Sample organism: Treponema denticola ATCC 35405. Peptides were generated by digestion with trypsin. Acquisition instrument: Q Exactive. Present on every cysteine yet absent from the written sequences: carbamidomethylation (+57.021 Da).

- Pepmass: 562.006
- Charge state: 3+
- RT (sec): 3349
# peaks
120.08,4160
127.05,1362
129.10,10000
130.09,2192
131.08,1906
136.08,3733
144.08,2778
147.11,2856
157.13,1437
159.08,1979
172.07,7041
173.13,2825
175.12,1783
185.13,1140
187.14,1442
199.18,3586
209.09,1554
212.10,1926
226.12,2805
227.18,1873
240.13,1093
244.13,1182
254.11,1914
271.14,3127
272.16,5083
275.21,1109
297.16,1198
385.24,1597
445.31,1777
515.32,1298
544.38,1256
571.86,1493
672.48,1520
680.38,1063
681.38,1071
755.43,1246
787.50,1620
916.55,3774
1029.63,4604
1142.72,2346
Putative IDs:
  NGVSAIIIEDKVGLKK: near certain, 99%
Monoisotopic mass: 1682.9931 Da
Matched intensity: 72%
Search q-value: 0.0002
Protein: phosphoenolpyruvate mutase (TDE_1413, Q73MU4)
Protein positions: 252-267
Species: Treponema denticola
Stretches of unproven order: N1-G2, S4-I6, G13-L14
Annotation:
129.10: y1-H2O
172.07: b2
272.16: internal SAI
1029.63: y9
916.55: y8
199.18: internal II-CO
271.14: b3
147.11: y1
144.08: a2
1142.72: y10
130.09: y1-NH3
159.08: internal SA
254.11: b3-NH3
131.08: internal SA-CO
227.18: internal II
445.31: y4
787.50: y7
385.24: internal SAII
672.48: y6
571.86: y10^2
157.13: internal AI-CO
515.32: y9^2
544.38: y5
244.13: internal DK
185.13: internal AI
275.21: y2